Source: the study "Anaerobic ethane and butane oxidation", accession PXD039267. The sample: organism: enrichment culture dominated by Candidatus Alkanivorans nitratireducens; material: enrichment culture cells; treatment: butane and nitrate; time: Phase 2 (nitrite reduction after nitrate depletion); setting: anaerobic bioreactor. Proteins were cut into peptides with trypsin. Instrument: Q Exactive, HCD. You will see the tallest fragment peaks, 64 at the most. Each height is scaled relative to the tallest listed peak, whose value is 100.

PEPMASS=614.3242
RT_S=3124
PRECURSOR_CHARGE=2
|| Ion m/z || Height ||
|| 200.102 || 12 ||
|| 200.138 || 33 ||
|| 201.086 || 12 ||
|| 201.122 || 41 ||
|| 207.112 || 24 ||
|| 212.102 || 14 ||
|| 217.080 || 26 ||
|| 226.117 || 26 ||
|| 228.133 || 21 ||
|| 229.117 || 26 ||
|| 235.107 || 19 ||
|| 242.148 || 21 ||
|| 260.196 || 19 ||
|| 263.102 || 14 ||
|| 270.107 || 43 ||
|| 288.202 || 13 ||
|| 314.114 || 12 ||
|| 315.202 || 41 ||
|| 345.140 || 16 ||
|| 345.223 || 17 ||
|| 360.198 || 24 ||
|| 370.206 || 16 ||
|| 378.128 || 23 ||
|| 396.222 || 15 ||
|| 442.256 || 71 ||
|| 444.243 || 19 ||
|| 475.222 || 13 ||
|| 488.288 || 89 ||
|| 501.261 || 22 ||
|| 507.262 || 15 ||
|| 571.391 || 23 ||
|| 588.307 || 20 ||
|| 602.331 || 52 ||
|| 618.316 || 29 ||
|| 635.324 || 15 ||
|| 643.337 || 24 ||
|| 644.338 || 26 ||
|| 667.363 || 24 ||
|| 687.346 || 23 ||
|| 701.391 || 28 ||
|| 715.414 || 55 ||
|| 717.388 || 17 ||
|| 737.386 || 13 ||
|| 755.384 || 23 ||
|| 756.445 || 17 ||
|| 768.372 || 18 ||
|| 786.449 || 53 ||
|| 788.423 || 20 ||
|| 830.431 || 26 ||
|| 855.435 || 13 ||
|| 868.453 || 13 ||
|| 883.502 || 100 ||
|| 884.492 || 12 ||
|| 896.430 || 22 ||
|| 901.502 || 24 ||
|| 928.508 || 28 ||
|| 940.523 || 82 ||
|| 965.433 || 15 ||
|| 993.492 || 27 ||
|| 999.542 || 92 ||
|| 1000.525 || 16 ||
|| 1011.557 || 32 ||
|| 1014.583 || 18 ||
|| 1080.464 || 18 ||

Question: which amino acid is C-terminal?
Lysine, K.

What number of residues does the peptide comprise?
The peptide has 12 residues.

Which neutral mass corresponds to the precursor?
By the relation M = (m/z − 1.00728) × 2, M is 1226.634 Da.

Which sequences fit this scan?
{"DTAGPALNPMIK": 0.99}

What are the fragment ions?
b2 = 217.080; int. AGP = 226.117; y2 = 260.196; b3-H2O = 270.107; b4 = 345.140; int. PALN = 396.222; y8²⁺ = 442.256; y4 = 488.288; y5 = 602.331; y6 = 715.414; y7 = 786.449; y8 = 883.502; y9 = 940.523; y10 = 1011.557

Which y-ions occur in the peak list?
y2, y4, y5, y6, y7, y8, y9 and y10.